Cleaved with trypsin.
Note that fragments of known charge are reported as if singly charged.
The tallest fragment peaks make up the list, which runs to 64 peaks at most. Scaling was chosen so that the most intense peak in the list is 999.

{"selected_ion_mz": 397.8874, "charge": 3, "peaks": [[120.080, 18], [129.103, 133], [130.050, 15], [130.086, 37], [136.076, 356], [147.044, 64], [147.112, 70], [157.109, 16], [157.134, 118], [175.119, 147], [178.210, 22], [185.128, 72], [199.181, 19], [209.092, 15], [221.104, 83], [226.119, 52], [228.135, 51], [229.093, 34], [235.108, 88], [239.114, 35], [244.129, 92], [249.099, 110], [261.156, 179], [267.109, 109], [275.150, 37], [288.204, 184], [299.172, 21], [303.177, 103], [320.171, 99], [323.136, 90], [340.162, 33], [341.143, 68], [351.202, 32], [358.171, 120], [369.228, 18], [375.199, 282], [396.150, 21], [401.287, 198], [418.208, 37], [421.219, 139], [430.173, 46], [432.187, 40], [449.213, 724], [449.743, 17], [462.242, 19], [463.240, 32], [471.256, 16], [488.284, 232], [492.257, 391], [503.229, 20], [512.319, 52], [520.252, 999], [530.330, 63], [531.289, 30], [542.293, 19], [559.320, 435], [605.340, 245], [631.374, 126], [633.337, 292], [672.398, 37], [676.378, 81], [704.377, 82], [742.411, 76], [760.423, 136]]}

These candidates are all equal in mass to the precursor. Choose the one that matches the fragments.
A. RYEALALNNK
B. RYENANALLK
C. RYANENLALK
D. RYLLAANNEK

Pick A, RYEALALNNK. Ion types: b and y; matched: 11 for A, 3 for B, 2 for C and 2 for D.

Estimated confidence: high
Matched peaks: 520.252 [b4], 449.213 [b3], 559.320 [y5], 492.257 [a4], 136.076 [immonium Y], 633.337 [b5], 375.199 [y3], 605.340 [a5], 488.284 [y4], 261.156 [y2], 421.219 [a3], 129.103 [y1-H2O], 358.171 [y3-NH3], 157.134 [int. AL-CO], 320.171 [b2], 244.129 [y2-NH3], 704.377 [b6], 676.378 [a6], 185.128 [int. AL], 147.112 [y1], 228.135 [int. LN], 432.187 [b3-NH3], 130.086 [y1-NH3], 672.398 [y6], 229.093 [int. NN], 299.172 [int. ALN], 503.229 [b4-NH3], 542.293 [y5-NH3], 471.256 [y4-NH3]